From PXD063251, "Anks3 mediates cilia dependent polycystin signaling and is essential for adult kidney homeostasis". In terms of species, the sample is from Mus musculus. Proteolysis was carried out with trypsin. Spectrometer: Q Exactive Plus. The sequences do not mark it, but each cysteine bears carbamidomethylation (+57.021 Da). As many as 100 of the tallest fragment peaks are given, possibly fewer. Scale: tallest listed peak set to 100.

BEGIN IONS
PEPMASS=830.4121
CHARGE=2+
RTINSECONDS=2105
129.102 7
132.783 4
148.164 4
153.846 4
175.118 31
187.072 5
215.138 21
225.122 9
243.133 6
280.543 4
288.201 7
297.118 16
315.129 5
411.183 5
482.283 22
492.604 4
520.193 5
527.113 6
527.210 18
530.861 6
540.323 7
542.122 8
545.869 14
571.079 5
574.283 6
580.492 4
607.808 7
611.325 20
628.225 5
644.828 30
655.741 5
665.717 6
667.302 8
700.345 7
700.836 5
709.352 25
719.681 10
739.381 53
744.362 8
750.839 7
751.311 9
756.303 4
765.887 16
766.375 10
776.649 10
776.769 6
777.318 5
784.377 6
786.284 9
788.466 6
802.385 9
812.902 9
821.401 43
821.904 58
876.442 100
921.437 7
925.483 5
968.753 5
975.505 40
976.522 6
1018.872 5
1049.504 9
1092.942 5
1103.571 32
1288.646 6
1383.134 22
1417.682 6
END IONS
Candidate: ELEGQQVHQEGHLR [99%]
Mods: none
Intensity explained: 70%
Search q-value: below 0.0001
Protein match: Zinc finger protein 568 (Znf568, E9PYI1)
Observed mass: 1658.810 Da
Fragment ions: 175.118 (y1), 187.072 (EG internal), 215.138 (a2), 225.122 (b2-18), 243.133 (b2), 288.201 (y2), 297.118 (EGQ-18 internal), 315.129 (EGQ internal), 411.183 (b4-18), 482.283 (y4), 607.808 (y10-17^2+), 611.325 (y5), 644.828 (y11^2+), 667.302 (b6-18), 700.345 (y12-18^2+), 700.836 (y12-17^2+), 709.352 (y12^2+), 739.381 (y6), 765.887 (y13^2+), 766.375 (b7-18), 784.377 (b7), 821.401 (parent-18^2+), 821.904 (parent-17^2+), 876.442 (y7), 921.437 (b8), 975.505 (y8), 1049.504 (b9), 1103.571 (y9), 1288.646 (y11), 1417.682 (y12)